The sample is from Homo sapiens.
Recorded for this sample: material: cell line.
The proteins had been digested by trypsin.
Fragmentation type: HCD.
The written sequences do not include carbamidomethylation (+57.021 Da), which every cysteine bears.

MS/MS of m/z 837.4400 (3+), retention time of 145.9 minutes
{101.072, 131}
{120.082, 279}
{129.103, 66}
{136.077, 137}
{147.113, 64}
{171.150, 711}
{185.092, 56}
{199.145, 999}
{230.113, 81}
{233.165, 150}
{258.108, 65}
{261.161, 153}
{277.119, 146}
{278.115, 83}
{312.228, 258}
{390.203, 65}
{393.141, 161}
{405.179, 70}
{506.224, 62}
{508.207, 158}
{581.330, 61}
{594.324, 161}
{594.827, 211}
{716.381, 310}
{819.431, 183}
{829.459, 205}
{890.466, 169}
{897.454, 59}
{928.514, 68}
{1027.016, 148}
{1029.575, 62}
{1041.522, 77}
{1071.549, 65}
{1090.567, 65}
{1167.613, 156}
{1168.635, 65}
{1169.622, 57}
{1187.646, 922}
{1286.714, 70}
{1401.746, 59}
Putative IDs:
- VVIFEQTQYDVPSLATHSAYLK picked at isotope +1 (85%)
- VVIFEQ(+0.98)TQYDVPSLATHSAYLK (5%)
Elemental formula: C116H177N27O35
Monoisotopic mass: 2508.2900 Da
Share of listed intensity explained: 80%
Order taken from the database: F4-Q6, T7-Y9, P12-L14, T16-H17, S18-L21
Interpreted peaks (best match):
{101.072, 131} "immonium Q"
{120.082, 279} "immonium F"
{129.103, 66} "y1-H2O"
{136.077, 137} "immonium Y"
{147.113, 64} "y1"
{171.150, 711} "a2"
{185.092, 56} "internal PS"
{199.145, 999} "b2"
{230.113, 81} "internal QT"
{233.165, 150} "internal IF-CO"
{258.108, 65} "internal EQ"
{261.161, 153} "internal IF"
{277.119, 146} "internal FE"
{278.115, 83} "unknown"
{312.228, 258} "b3"
{390.203, 65} "internal IFE"
{393.141, 161} "unknown"
{405.179, 70} "internal FEQ"
{506.224, 62} "internal FEQT"
{508.207, 158} "internal TQYD"
{581.330, 61} "y5"
{594.324, 161} "y11 2+"
{594.827, 211} "y11 2+ 13C"
{716.381, 310} "unknown"
{819.431, 183} "y7"
{829.459, 205} "unknown"
{890.466, 169} "y8"
{897.454, 59} "y16 2+"
{928.514, 68} "unknown"
{1027.016, 148} "unknown"
{1029.575, 62} "unknown"
{1041.522, 77} "unknown"
{1071.549, 65} "unknown"
{1090.567, 65} "b9-H2O"
{1167.613, 156} "unknown"
{1168.635, 65} "unknown"
{1169.622, 57} "y11-H2O"
{1187.646, 922} "y11"
{1286.714, 70} "y12"
{1401.746, 59} "y13"